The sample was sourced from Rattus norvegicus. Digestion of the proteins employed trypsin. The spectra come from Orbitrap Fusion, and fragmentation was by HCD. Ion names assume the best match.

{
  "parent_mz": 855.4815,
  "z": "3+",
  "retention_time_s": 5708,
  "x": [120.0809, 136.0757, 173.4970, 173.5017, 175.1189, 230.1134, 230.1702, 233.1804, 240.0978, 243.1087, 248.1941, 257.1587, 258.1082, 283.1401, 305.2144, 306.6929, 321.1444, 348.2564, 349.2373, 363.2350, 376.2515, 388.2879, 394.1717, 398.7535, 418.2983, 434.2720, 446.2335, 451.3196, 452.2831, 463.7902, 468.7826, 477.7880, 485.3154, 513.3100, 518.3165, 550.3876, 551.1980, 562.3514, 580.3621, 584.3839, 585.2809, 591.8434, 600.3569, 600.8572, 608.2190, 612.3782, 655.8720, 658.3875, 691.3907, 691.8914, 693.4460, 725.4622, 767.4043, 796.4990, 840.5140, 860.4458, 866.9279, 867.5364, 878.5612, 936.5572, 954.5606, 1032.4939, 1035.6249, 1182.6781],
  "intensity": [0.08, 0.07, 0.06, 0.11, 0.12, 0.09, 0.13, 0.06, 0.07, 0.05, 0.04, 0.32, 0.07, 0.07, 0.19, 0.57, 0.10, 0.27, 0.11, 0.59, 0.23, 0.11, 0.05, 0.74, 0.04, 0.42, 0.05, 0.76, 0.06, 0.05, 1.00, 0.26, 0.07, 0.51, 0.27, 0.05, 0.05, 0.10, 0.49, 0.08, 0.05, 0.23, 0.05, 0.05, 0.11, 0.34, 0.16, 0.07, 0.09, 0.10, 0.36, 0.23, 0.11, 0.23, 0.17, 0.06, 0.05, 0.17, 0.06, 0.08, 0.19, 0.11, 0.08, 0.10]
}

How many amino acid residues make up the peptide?
It has 18 residues.

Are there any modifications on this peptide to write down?
Yes (a TMTpro tag on the N-terminus and a TMTpro tag on K18).

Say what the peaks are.
imm F at 120.08 | int. TQ at 230.11 | int. EQ-H2O at 240.10 | int. QN at 243.11 | b2²⁺ at 257.16 | int. EQ at 258.11 | intact tag at 305.21 | b3²⁺ at 306.69 | a1 at 348.26 | b4²⁺ at 363.24 | b1 at 376.25 | b5²⁺ at 398.75 | b6²⁺ at 434.27 | y1 at 451.32 | b7-H2O²⁺ at 468.78 | b7²⁺ at 477.79 | a2 at 485.32 | b2 at 513.31 | b8-H2O²⁺ at 518.32 | y2-H2O at 562.35 | y2 at 580.36 | a3 at 584.38 | b9²⁺ at 591.84 | b3 at 612.38 | b10²⁺ at 655.87 | b11²⁺ at 691.39 | b11²⁺ M+1 at 691.89 | y3 at 693.45 | b4 at 725.46 | b5 at 796.50 | y4 at 840.51 | b6 at 867.54 | b7-H2O at 936.56 | b7 at 954.56 | b8-H2O at 1035.62 | b9 at 1182.68

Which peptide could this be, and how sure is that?
[+304.2071]-AHVLAASVEQATQNFLEK[+304.2071]
Certainty: probable, 95%
Lower-ranked matches: none in contention

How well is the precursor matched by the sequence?
m/z (calc) = 855.4825; error = -1.1 ppm.